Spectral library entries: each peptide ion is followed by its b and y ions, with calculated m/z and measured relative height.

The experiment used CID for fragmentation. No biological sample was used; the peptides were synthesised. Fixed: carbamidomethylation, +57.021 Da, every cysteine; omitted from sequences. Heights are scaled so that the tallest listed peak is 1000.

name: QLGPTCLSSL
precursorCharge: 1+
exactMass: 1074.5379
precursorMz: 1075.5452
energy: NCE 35
peak_mz: [306.166, 396.224, 419.250, 497.272, 579.281, 657.302, 680.328, 770.387, 777.381, 834.403, 857.419, 944.451, 947.487]
rel: [1, 4, 2, 77, 80, 42, 15, 171, 275, 1000, 152, 220, 57]
ion: ["y3", "b4", "y4", "b5", "y5", "b6", "y6", "b7", "y7", "y8", "b8", "b9", "y9"]

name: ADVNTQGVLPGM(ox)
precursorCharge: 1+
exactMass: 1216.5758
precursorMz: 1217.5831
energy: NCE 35
peak_mz: [400.183, 433.212, 501.230, 532.280, 589.301, 629.289, 686.310, 717.360, 785.379, 818.408, 898.463, 932.451, 995.516, 1031.519, 1052.537, 1146.546]
rel: [4, 194, 7, 6, 35, 19, 15, 38, 123, 48, 1000, 23, 16, 13, 81, 3]
ion: ["b4", "y4", "b5", "y5", "y6", "b6", "b7", "y7", "b8", "y8", "b9", "y9", "b10", "y10", "b11", "y11"]

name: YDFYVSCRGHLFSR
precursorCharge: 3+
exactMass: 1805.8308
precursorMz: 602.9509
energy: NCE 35
peak_mz: [175.119, 205.113, 261.655, 262.151, 279.098, 330.185, 409.219, 426.166, 436.746, 516.761, 522.303, 546.234, 560.277, 574.745, 589.229, 609.812, 643.275, 659.362, 688.298, 691.343, 699.817, 716.384, 764.878, 773.351, 775.330, 816.867, 822.391, 872.485, 935.360, 1032.516, 1091.462, 1119.548, 1148.483, 1285.542, 1381.679]
rel: [7, 3, 4, 8, 124, 13, 43, 95, 15, 68, 64, 25, 342, 63, 56, 449, 78, 12, 41, 618, 45, 20, 1000, 8, 8, 3, 382, 1, 7, 2, 1, 2, 5, 1, 1]
ion: ["y1", "y3++", "y4++", "y2", "b2", "y5++", "y3", "b3", "y7++", "y8++", "y4", "b8++", "y9++", "b9++", "b4", "y10++", "b10++", "y5", "b5", "y11++", "b11++", "y6", "y12++", "b12++", "b6", "b13++", "y13++", "y7", "b7", "y8", "b8", "y9", "b9", "b10", "y11"]

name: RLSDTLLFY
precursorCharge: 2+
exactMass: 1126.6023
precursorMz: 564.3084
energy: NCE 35
peak_mz: [182.081, 270.192, 287.153, 329.150, 343.695, 357.224, 400.237, 442.234, 472.251, 473.771, 555.318, 573.299, 656.365, 686.383, 771.392, 799.467, 858.424, 946.536, 971.508]
rel: [135, 4, 1, 522, 13, 4, 105, 59, 10, 1000, 136, 12, 3, 132, 2, 883, 2, 450, 1]
ion: ["y1", "b2", "b5++", "y2", "b6++", "b3", "b7++", "y3", "b4", "b8++", "y4", "b5", "y5", "b6", "y6", "b7", "y7", "b8", "y8"]

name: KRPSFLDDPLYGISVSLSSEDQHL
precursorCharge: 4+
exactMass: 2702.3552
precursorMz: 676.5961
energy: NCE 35
peak_mz: [199.113, 235.148, 243.818, 269.161, 282.161, 285.203, 308.682, 320.503, 321.148, 364.664, 365.224, 382.256, 390.549, 397.219, 408.180, 422.737, 464.722, 469.288, 480.251, 501.605, 508.238, 512.246, 528.777, 530.616, 557.772, 563.638, 585.319, 592.649, 616.357, 630.344, 641.289, 659.354, 686.341, 688.365, 695.362, 728.321, 729.441, 731.379, 751.904, 769.722, 795.420, 812.408, 815.353, 844.468, 844.954, 858.094, 872.941, 888.470, 928.437, 930.455, 945.012, 959.495, 988.528, 1015.469, 1032.044, 1044.510, 1056.547, 1096.565, 1114.537, 1161.560, 1169.631, 1201.570, 1314.654, 1332.695, 1371.675, 1534.738]
rel: [18, 9, 11, 57, 8, 26, 11, 4, 4, 56, 45, 13, 64, 85, 118, 78, 112, 32, 233, 61, 114, 445, 56, 105, 562, 120, 186, 601, 69, 229, 463, 1000, 55, 61, 158, 711, 311, 207, 560, 202, 172, 185, 957, 64, 566, 297, 84, 624, 132, 76, 528, 115, 241, 170, 66, 7, 22, 12, 18, 13, 7, 18, 5, 1, 1, 2]
ion: ["y3++", "b4++", "b6+++", "y2", "b7+++", "b2", "b5++", "b8+++", "y5++", "y6++", "b6++", "b3", "b10+++", "y3", "y7++", "b7++", "y8++", "b4", "b8++", "b13+++", "y9++", "y4", "b9++", "b14+++", "y10++", "b15+++", "b10++", "b16+++", "b5", "b17+++", "y5", "b18+++", "y13++", "b19+++", "b12++", "y6", "b6", "b20+++", "b13++", "b21+++", "b14++", "b22+++", "y7", "b7", "b15++", "b23+++", "y16++", "b16++", "y8", "y17++", "b17++", "b8", "b18++", "y9", "b19++", "y19++", "b9", "b20++", "y10", "y21++", "b10", "y11", "y12", "b11", "y13", "y14"]